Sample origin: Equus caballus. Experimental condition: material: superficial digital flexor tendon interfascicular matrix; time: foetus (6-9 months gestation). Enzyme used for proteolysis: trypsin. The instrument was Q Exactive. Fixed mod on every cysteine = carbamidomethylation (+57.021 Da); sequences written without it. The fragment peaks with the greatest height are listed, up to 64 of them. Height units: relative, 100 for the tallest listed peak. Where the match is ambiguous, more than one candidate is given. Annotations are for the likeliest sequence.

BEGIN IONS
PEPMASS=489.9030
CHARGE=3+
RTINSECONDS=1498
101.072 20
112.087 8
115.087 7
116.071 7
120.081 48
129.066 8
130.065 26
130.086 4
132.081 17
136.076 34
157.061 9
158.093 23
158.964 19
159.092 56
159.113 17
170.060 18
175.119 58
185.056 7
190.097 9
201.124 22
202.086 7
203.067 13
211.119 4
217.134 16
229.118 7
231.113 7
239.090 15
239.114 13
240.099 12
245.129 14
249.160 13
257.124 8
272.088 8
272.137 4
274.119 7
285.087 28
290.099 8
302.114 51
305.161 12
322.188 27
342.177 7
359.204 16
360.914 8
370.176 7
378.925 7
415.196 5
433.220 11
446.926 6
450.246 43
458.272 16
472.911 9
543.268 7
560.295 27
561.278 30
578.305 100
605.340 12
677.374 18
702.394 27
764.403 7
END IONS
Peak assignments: y1 +R 175.119; y2 +F 322.188; y3 +Q 450.246; y4 +Q 578.305; y5 +V 677.374; y6 +S 764.403; b2 +WD 302.114; b3 +I 415.196; y1-NH3 158.093; y2-NH3 305.161; y3-NH3 433.220; y4-H2O 560.295; y4-NH3 561.278; a2 274.119; SD-H2O internal 185.056; IS internal 201.124; SD internal 203.067; DI internal 229.118; QQ internal 257.124; SDS-H2O internal 272.088; SDS internal 290.099; imm(Q) 101.072; imm(R-NH3) 112.087; imm(F) 120.081; imm(W) 159.092
Best hit: WDISDSSVQQFR
Reliability: 99%
Close rivals: none
Elemental formula: C64H94N18O22; Explained intensity: 59%; Protein match: Collagen alpha-1(XIV) chain (COL14A1, A0A9L0RD15); Taxon: Equus caballus; Measured neutral mass: 1466.687 Da
Likely interfering peptide: YLPFVPSR/2 at m/z 489.78, with y3 359.204; y4 458.272; y5 605.340; y6 702.394